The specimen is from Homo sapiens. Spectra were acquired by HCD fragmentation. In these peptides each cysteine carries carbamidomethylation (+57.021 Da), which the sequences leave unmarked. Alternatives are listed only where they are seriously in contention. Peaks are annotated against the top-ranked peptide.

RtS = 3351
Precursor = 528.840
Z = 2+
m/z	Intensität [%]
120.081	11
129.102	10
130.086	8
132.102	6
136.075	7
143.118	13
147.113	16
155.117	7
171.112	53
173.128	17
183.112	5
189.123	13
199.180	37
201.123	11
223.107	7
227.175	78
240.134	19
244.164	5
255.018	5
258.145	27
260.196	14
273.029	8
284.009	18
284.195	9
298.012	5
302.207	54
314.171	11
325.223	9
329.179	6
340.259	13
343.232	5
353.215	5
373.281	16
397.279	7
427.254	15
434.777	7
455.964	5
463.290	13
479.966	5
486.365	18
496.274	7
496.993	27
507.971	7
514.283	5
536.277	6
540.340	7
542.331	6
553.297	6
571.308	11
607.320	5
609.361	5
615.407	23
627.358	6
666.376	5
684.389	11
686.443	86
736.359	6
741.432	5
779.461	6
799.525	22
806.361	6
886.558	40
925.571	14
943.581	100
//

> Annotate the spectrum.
{"129.10": "y1-H2O", "130.09": "y1-NH3", "143.12": "a2", "147.11": "y1", "171.11": "b2", "173.13": "SL-CO internal", "183.11": "SL-H2O internal", "199.18": "IL-CO internal", "201.12": "SL internal", "227.18": "IL internal", "240.13": "b3-H2O", "258.15": "b3", "260.20": "y2", "314.17": "LAE internal", "329.18": "GSLA internal", "340.26": "ILL internal", "353.22": "b4-H2O", "373.28": "y3", "427.25": "LAEI internal", "434.78": "y8-H2O++", "463.29": "y9-H2O++", "486.37": "y4", "553.30": "b6-H2O", "571.31": "b6", "615.41": "y5", "666.38": "b7-H2O", "684.39": "b7", "686.44": "y6", "779.46": "b8-H2O", "799.53": "y7", "886.56": "y8", "925.57": "y9-H2O", "943.58": "y9"}

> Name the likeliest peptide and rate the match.
IGSLAEILLK
Reliability: 90%